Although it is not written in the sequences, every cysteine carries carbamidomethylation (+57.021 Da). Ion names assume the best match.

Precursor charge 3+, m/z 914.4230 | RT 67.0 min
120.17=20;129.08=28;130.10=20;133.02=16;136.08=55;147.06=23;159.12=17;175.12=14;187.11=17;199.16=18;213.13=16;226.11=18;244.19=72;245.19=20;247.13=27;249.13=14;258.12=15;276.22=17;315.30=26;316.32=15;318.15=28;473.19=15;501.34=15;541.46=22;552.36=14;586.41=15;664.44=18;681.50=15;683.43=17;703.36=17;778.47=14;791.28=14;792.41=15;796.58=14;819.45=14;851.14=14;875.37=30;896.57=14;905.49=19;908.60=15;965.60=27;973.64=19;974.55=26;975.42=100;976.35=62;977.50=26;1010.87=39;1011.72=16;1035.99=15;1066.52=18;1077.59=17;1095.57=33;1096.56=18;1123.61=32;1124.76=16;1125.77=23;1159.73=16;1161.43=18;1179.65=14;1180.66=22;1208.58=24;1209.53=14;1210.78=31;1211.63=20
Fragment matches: 147.06 (y1 +K); 276.22 (y2 +E); 552.36 (y4 +YI); 681.50 (y5 +E); 965.60 (y8 +GLN); 1066.52 (y9 +T); 1123.61 (y10 +G); 1210.78 (y11 +S); 703.36 (b6); 875.37 (b8 +GD); 1208.58 (b11 +YGL); 129.08 (y1-H2O); 664.44 (y5-NH3); 778.47 (y6-NH3); 1077.59 (b10-H2O); 1180.66 (a11); 258.12 (y2-H2O or b4-H2O 2+); 1095.57 (b10 or b20 2+); 120.17 (immonium F); 136.08 (immonium Y); 1124.76 (y10 isotope); 1209.53 (b11 isotope); 1211.63 (y11 isotope)
Match: HTFFGLGDYGLCYSGTGLNEYIEK, secure
Modifications: only the fixed ones
Elemental formula: C125H177N29O39S
Precursor mass error: -0.3 ppm
Matched intensity: 36%
Cleavages seen: 11 of 23
Protein: VWFA domain-containing protein (A0A913X0W5)
Observed mass: 2740.247 Da
Stretches of unproven order: H1-L6, G7-D8, Y9-L11, C12-Y13, G17-N19, Y21-I22

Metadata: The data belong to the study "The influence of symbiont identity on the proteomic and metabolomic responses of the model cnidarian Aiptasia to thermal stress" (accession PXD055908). Organism of origin: Exaiptasia diaphana. Experimental condition: material: host tissue fraction (symbionts removed). The peptides result from digestion with trypsin. For these measurements the instrument was Orbitrap Fusion Lumos and fragmentation was done by HCD. Low-resolution MS/MS; allow 0.5 m/z on fragment masses.